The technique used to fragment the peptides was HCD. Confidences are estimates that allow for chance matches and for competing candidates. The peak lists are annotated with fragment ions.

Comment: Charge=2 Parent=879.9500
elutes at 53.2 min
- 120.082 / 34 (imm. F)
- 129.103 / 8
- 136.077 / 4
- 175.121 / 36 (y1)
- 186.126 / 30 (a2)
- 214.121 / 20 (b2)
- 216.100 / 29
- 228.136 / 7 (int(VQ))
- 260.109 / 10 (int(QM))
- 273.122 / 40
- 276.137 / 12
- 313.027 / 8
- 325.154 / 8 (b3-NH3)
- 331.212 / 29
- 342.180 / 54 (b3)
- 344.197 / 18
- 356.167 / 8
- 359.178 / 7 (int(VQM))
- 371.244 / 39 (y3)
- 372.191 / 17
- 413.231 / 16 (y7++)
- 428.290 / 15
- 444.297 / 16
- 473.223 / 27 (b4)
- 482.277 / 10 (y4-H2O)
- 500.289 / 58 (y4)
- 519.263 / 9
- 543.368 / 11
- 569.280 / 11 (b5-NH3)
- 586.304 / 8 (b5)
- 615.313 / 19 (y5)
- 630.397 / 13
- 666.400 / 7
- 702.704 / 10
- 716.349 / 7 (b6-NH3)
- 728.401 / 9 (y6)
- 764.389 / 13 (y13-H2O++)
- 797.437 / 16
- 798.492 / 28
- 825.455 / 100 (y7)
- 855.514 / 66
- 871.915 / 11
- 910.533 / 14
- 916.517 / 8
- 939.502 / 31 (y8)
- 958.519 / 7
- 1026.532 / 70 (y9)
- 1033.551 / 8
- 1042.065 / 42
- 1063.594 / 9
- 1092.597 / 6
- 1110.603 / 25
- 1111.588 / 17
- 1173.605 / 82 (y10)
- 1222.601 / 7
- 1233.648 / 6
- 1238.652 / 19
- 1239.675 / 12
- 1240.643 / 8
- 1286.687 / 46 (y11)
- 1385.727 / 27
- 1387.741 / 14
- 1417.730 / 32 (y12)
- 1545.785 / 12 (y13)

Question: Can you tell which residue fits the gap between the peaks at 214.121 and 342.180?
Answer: For a gap of 128.059, the match is glutamine (Q), with residue mass 128.059.

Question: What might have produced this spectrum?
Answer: NVQMLFSNPLDEPVR
Conf.: 0.99

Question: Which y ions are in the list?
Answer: y1, y3, y4, y5, y6, y7, y8, y9, y10, y11, y12 and y13.